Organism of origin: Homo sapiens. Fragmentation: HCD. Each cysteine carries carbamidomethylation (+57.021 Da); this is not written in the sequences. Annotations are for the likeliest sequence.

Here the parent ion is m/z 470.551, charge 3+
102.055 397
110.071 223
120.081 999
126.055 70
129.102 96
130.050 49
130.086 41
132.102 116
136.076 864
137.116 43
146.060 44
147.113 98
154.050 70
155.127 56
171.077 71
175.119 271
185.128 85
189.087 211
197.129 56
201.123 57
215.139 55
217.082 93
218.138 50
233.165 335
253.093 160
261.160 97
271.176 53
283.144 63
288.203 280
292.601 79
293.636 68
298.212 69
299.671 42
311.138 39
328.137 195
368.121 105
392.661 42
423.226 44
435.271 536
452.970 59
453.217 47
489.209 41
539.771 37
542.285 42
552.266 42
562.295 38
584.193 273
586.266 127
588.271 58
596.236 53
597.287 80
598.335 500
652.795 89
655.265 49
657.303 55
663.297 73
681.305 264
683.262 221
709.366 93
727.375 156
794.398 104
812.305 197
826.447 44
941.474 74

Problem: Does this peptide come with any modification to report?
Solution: No, there is none to report.

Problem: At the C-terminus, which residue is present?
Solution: Arginine, symbol R.

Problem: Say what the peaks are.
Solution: 175.119 (y1 +R); 288.203 (y2 +L); 435.271 (y3 +F); 218.138 (y3(2+)); 598.335 (y4 +Y); 299.671 (y4(2+)); 727.375 (y5 +E); 826.447 (y6 +V); 941.474 (y7 +D); 539.771 (y8(2+) +H); 597.287 (y9(2+) +D); 217.082 (b2 +SE); 584.193 (b5 +DHD); 292.601 (b5(2+)); 683.262 (b6 +V); 812.305 (b7 +E); 271.176 (y2-17); 709.366 (y5-18); 652.795 (y10-18(2+)); 189.087 (a2); 655.265 (a6); 233.165 (int FL-28); 253.093 (int DH); 261.160 (int FL); 283.144 (int YF-28); 311.138 (int YF); 368.121 (int DHD); 102.055 (E immonium); 110.071 (H immonium); 120.081 (F immonium); 136.076 (Y immonium)

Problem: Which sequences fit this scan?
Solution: SEDHDVEYFLR, 99%

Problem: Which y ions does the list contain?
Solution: y1, y2, y3, y4, y5, y6, y7, y8 and y9.

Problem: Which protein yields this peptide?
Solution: Beta-galactosidase (GLB1, P16278), residues 99 to 109.

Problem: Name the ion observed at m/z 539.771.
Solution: m/z 539.771, ion y8(2+), the last 8 residues (HDVEYFLR), charge 2+.

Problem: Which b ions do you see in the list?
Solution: b2, b5, b6 and b7.